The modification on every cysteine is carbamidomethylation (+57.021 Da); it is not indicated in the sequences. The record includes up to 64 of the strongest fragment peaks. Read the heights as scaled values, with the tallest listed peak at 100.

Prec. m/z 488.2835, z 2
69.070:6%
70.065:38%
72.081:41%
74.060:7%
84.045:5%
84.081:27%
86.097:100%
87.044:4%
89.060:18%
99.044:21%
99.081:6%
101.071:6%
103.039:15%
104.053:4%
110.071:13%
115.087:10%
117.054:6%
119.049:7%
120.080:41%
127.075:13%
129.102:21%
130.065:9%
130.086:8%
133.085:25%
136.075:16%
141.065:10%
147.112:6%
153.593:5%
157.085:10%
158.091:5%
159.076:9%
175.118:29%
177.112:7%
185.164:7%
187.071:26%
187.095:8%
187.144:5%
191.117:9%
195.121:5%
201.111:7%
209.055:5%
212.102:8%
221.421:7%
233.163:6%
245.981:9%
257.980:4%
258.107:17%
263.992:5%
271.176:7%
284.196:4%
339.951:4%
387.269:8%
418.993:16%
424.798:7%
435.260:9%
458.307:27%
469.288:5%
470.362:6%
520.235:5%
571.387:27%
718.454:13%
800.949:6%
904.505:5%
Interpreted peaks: 175.118: y1 | 387.269: y3 | 458.307: y4 | 571.387: y5 | 718.454: y6 | 187.071: b2 | 258.107: b3 | 158.091: y1-NH3 | 271.176: y2-NH3 | 159.076: a2 | 284.196: internal LAV | 72.081: V immonium | 86.097: L/I immonium | 120.080: F immonium
Best candidate: ADAFLAVLR [0.99]
Modified residues: none; Theoretical neutral mass: 974.5549 Da; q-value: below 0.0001; From protein: HPr kinase (NITMOv2_2455, A0A0K2GD44); Organism: Nitrospira moscoviensis; Neutral mass: 974.552 Da

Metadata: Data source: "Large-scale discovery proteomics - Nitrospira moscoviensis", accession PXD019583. Sampled organism(s): Nitrospira moscoviensis. Conditions of this sample: run type: fraction series; strain: M-1; genome: NZ_CP011801.1; material: cells; medium: NOB mineral salts medium with nitrite; setting: membrane bioreactor, steady state; extract: soluble protein fraction, high pH reversed-phase fractionated; fraction: high pH fraction 6. The digesting enzyme was trypsin. These spectra were measured on Q Exactive.